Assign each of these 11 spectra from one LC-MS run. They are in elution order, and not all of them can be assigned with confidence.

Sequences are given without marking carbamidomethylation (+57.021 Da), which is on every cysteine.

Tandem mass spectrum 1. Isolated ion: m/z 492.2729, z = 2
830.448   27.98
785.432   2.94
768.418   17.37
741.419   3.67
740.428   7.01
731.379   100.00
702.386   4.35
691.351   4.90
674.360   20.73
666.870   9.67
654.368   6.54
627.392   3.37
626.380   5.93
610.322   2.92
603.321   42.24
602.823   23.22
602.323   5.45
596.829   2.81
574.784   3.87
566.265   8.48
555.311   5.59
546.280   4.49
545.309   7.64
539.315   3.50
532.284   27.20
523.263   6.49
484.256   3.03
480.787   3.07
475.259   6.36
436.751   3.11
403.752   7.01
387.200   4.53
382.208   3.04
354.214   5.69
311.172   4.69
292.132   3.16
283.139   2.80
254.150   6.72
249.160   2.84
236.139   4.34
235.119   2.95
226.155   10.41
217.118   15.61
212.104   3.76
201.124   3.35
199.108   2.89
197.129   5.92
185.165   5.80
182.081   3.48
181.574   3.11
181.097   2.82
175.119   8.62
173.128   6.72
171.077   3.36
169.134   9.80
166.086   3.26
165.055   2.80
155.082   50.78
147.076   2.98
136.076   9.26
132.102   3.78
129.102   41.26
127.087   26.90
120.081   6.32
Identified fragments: -
Suggested sequence: no reliable match

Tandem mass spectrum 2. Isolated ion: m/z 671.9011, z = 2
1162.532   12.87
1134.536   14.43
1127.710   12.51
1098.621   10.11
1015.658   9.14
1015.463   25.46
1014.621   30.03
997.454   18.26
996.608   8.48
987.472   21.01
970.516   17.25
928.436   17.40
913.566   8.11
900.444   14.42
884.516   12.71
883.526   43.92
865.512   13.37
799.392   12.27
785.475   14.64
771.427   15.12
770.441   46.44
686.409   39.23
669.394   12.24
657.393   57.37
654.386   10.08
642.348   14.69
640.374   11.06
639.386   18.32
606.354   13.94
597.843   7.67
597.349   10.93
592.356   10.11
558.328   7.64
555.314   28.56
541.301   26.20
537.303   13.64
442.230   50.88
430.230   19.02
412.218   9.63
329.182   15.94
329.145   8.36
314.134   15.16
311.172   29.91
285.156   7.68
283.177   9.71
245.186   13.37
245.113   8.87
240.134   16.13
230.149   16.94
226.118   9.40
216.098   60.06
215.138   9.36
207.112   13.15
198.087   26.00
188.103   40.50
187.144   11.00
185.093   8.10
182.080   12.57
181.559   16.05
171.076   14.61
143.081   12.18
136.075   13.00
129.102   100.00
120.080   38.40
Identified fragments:
245.186 → y2
686.409 → y6
785.475 → y7
913.566 → y8
1014.621 → y9
1127.710 → y10
216.098 → b2
329.182 → b3
430.230 → b4
558.328 → b5
657.393 → b6
970.516 → b9
1098.621 → b10
606.354 → b11^2
996.608 → y9-18
198.087 → b2-18
311.172 → b3-18
412.218 → b4-18
541.301 → b5-17
639.386 → b6-18
640.374 → b6-17
597.349 → b11-18^2
597.843 → b11-17^2
188.103 → a2
185.093 → internal PS
187.144 → internal TI-28
215.138 → internal TI
230.149 → internal TK
314.134 → internal PSE
442.230 → internal PSEK
555.314 → internal PSEKI
Suggested sequence: NTITKVPSEKIL
Estimated confidence: 99%
Also possible: none in contention

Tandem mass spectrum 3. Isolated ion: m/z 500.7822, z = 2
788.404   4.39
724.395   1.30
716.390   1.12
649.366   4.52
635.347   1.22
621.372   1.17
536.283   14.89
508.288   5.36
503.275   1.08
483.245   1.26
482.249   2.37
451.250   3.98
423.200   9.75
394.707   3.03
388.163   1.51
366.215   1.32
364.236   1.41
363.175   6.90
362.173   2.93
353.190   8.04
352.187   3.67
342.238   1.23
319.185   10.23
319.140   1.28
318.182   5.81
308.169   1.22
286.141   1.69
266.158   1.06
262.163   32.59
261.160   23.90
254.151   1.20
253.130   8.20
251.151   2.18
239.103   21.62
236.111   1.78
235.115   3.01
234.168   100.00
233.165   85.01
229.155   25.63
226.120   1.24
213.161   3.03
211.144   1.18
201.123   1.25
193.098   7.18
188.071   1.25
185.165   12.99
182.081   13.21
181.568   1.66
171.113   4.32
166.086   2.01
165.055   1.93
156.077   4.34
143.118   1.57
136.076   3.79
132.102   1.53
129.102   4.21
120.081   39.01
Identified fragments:
156.077 → y1
253.130 → y2
366.215 → y3
503.275 → y4
788.404 → y7
394.707 → y7^2
451.250 → y8^2
213.161 → b2
635.347 → b6
318.182 → b6^2
185.165 → a2
Suggested sequence: VLGDLHIPH
Estimated confidence: 90%
Also possible: none in contention

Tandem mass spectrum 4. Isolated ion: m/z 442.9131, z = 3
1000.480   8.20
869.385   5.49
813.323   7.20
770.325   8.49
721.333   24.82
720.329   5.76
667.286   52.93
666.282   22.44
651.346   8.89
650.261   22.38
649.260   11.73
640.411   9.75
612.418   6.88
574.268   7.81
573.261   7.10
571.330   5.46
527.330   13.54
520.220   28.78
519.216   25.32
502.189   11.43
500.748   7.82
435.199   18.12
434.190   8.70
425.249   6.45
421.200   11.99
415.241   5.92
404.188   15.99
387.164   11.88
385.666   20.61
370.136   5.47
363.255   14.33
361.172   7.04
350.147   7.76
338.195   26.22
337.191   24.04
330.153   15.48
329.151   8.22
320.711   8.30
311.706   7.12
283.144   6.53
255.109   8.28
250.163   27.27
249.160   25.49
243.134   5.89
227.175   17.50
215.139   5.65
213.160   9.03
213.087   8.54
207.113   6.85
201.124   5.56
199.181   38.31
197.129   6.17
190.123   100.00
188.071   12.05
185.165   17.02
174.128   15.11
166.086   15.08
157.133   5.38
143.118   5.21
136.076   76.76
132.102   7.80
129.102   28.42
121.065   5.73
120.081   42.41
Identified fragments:
132.102 → y1
425.249 → y4
651.346 → y6
1000.480 → y9
500.748 → y9^2
227.175 → b2
338.195 → b6^2
213.160 → y2-18
199.181 → a2
Suggested sequence: LIVPDHPEHGVL with an M+1 precursor
Estimated confidence: 80%
Also possible: none in contention

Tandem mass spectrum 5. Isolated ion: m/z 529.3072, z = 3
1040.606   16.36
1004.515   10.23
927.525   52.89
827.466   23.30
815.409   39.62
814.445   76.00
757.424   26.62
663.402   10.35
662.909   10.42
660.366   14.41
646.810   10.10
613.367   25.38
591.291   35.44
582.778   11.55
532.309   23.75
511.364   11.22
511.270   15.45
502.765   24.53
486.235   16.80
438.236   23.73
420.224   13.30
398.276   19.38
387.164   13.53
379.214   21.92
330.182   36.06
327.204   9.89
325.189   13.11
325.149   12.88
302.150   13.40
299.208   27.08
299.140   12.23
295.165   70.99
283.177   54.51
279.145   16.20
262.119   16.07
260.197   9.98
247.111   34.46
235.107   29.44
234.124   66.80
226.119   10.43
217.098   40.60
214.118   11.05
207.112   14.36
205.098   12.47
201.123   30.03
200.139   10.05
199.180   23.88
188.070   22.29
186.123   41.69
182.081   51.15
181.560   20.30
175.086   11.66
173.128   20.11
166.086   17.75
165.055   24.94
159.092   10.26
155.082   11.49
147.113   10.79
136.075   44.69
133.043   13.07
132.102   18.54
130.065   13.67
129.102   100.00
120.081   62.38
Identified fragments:
147.113 → y1
260.197 → y2
532.309 → y5
660.366 → y6
757.424 → y7
379.214 → y7^2
814.445 → y8
927.525 → y9
1040.606 → y10
613.367 → y12^2
262.119 → b2
129.102 → y1-18
234.124 → a2
299.208 → internal GKI
398.276 → internal VGKI
120.081 → imm(F)
Suggested sequence: NFVGKILGPQGNTIK
Estimated confidence: 99%
Also possible: none in contention

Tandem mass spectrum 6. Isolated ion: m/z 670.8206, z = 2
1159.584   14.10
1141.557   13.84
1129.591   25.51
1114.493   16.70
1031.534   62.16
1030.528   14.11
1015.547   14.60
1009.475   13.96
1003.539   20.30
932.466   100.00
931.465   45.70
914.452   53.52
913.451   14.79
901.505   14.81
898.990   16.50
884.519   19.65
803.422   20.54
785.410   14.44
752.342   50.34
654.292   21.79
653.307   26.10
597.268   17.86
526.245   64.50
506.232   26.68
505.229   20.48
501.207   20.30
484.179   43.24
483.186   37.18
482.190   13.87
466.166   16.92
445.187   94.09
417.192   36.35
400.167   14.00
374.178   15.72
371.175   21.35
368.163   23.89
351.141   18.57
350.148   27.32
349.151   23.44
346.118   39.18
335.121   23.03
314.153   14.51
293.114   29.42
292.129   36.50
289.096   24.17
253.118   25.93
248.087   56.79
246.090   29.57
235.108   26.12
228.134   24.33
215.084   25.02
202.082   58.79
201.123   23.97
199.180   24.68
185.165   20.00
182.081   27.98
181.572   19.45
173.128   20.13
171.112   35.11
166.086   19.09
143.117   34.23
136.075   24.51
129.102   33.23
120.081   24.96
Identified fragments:
526.245 → y4
752.342 → y6
1009.475 → y9
215.084 → b2-18
314.153 → b3-18
Suggested sequence: MTVSGLPEPCIH
Estimated confidence: 80%
Also possible: none in contention

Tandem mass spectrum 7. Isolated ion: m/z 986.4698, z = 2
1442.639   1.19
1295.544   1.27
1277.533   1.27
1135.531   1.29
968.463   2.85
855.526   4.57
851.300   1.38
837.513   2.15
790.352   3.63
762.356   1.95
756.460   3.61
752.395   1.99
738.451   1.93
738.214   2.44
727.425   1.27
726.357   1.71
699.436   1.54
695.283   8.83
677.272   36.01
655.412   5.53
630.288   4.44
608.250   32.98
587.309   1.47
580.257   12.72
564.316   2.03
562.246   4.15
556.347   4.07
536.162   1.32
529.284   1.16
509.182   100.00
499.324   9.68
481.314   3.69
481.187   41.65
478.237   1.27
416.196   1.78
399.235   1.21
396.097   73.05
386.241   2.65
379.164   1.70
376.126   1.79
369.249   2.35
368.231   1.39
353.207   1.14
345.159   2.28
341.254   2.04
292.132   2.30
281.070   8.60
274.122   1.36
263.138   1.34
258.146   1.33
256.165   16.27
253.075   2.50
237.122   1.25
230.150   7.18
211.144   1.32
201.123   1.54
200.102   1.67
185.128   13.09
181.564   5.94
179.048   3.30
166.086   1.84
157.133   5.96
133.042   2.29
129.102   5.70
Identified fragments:
166.086 → y1
237.122 → y2
564.316 → y5
752.395 → y7
1442.639 → y13
185.128 → b2
256.165 → b3
369.249 → b4
529.284 → b5
726.357 → b7-18
157.133 → a2
341.254 → a4
133.042 → imm(C(cam))
Suggested sequence: ALAICSQCSDISTKQAAF with an M+1 precursor
Estimated confidence: 90%
Also possible: none in contention

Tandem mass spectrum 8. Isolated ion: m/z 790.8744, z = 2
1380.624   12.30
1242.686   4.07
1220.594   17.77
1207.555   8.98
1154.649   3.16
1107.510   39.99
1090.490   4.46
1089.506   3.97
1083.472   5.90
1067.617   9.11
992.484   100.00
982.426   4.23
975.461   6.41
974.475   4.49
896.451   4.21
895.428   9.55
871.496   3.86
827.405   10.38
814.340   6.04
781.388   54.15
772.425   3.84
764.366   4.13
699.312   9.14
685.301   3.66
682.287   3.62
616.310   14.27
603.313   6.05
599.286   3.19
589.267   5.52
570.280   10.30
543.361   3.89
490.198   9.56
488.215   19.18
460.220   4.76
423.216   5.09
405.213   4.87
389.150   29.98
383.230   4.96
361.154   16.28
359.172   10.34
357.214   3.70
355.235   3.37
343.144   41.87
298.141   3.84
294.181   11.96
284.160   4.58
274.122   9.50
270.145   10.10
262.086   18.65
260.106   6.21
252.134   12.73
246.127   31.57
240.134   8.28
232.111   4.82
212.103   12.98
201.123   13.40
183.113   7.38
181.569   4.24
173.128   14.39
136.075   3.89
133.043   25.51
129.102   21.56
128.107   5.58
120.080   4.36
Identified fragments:
294.181 → y2
781.388 → y6
895.428 → y7
992.484 → y8
1107.510 → y9
1220.594 → y10
1380.624 → y11
201.123 → b2
361.154 → b3
589.267 → b5
405.213 → y3-18
764.366 → y6-17
974.475 → y8-18
975.461 → y8-17
1089.506 → y9-18
1090.490 → y9-17
183.113 → b2-18
343.144 → b3-18
173.128 → a2
212.103 → internal PN
246.127 → internal CI-28
262.086 → internal TC
274.122 → internal CI
359.172 → internal PNF
389.150 → internal CID
488.215 → internal PNFE
490.198 → internal TCID
616.310 → internal PNFEK
699.312 → internal PNPNFE
120.080 → imm(F)
133.043 → imm(C(cam))
Suggested sequence: VTCIDPNPNFEKF
Estimated confidence: 99%
Also possible: none in contention

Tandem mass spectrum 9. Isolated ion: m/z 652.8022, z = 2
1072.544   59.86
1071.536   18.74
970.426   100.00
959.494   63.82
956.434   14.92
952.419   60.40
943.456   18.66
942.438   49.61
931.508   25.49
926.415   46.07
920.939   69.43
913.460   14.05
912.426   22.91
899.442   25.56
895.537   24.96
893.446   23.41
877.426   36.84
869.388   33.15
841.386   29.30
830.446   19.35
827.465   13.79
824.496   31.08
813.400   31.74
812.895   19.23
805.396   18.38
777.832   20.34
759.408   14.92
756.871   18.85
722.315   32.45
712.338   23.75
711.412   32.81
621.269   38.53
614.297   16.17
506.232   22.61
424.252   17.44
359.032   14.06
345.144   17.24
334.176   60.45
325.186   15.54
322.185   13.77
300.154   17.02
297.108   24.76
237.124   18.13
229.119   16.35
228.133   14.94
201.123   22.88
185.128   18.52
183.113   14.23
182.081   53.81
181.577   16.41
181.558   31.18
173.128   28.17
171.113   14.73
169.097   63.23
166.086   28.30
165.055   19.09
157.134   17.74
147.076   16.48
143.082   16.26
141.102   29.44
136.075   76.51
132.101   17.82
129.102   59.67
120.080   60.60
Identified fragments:
166.086 → y1
237.124 → y2
334.176 → y3
506.232 → b4
621.269 → b5
722.315 → b6
869.388 → b7
970.426 → b8
952.419 → b8-18
841.386 → a7
942.438 → a8
120.080 → imm(F)
136.075 → imm(Y)
Suggested sequence: RYADDTFTPAF with an M+1 precursor
Estimated confidence: 99%
Also possible: none in contention

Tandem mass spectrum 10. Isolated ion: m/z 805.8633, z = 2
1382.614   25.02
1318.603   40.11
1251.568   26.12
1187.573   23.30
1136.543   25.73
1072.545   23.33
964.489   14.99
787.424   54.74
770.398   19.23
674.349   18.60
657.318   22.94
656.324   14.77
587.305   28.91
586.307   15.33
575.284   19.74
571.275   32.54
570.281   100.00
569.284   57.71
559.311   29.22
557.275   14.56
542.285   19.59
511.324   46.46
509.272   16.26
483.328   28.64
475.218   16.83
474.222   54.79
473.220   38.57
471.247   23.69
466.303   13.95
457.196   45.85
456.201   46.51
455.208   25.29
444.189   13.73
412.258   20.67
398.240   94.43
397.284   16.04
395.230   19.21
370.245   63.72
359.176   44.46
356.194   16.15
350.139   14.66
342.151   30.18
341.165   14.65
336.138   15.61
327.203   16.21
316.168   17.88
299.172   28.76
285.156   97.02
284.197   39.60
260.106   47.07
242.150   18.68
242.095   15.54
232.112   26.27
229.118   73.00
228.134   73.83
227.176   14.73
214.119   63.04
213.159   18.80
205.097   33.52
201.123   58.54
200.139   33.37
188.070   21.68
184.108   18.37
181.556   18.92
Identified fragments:
205.097 → y1
964.489 → y7
1136.543 → y9
1251.568 → y10
1382.614 → y11
229.118 → b2
1072.545 → y9-64
1187.573 → y10-64
1318.603 → y11-64
342.151 → b3-18
201.123 → a2
Suggested sequence: VEMDGDEM[Oxidation]TRIIW
Estimated confidence: 90%
Also possible: none in contention

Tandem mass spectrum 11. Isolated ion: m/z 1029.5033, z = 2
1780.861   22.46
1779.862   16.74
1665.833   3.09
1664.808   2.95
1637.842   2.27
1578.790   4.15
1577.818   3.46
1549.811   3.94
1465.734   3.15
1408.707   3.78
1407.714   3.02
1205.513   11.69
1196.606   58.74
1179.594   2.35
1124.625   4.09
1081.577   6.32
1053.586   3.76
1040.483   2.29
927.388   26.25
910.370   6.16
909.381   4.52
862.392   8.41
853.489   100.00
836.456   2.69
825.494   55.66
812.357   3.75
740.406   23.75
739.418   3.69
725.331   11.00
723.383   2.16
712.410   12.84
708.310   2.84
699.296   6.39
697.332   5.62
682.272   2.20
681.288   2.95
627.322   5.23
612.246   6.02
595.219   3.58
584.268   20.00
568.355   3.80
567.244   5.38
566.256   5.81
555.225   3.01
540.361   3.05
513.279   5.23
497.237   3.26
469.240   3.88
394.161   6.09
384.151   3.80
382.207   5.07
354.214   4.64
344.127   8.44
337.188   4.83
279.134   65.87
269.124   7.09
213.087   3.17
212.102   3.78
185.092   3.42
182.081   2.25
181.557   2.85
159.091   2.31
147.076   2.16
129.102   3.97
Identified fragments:
182.081 → y1
279.134 → y2
394.161 → y3
862.392 → y8
1205.513 → y11
513.279 → b5
627.322 → b6
740.406 → b7
853.489 → b8
1081.577 → b10
1196.606 → b11
1407.714 → b13
1577.818 → b15
1779.862 → b17
723.383 → b7-17
836.456 → b8-17
1179.594 → b11-17
129.102 → a2
712.410 → a7
825.494 → a8
1053.586 → a10
1549.811 → a15
185.092 → internal DP-28
212.102 → internal PN
213.087 → internal DP
269.124 → internal PNG
344.127 → internal PMD
382.207 → internal PNGL
384.151 → internal DPNG
469.240 → internal PNGLS
555.225 → internal PMDPN
584.268 → internal PNGLSD
612.246 → internal PMDPNG
1408.707 → b13 isotope
1780.861 → b17 isotope
Suggested sequence: VGEARNLIPMDPNGLSDPY
Estimated confidence: 99%
Also possible: none in contention

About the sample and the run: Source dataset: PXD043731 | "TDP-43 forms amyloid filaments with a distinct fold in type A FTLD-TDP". Source organism: Homo sapiens. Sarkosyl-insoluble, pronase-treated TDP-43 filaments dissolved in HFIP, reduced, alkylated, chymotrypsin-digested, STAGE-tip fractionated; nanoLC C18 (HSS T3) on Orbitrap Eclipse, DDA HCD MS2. Enzyme: chymotrypsin. These are HCD spectra acquired on Orbitrap Eclipse.